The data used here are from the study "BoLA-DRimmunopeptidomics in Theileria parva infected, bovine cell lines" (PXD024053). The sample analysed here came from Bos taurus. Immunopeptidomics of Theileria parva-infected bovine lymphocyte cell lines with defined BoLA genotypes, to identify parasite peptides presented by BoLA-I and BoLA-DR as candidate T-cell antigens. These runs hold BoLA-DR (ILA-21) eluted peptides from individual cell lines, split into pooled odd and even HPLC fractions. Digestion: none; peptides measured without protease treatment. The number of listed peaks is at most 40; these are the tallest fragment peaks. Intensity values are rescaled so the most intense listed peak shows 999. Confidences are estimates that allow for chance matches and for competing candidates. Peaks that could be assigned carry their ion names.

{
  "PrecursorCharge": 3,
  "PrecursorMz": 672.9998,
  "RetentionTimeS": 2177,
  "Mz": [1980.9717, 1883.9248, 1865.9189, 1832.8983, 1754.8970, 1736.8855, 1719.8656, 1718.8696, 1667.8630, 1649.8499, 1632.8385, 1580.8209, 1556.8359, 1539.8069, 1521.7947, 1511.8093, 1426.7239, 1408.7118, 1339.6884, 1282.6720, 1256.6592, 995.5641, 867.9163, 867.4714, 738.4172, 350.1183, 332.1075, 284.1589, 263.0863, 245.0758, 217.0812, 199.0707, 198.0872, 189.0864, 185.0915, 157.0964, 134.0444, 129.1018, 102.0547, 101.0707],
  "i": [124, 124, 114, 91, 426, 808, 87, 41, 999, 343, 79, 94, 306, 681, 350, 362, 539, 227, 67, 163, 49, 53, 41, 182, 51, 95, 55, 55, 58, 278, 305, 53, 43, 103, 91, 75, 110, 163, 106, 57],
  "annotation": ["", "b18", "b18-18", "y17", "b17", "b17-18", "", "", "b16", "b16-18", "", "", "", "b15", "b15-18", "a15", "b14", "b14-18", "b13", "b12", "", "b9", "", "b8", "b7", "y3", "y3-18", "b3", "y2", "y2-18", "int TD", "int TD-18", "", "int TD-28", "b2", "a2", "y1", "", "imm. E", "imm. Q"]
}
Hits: {"SPVGQRIEKATDGSLQSED": "99%"}
Mods: none
Molecular formula: C82H137N25O34
Precursor mass error: +0.8 ppm
Share of listed intensity explained: 87%
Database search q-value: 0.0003
Organism: Bos taurus
Order not fixed by the main ion series: S1-P2, G4-I7, A10-D12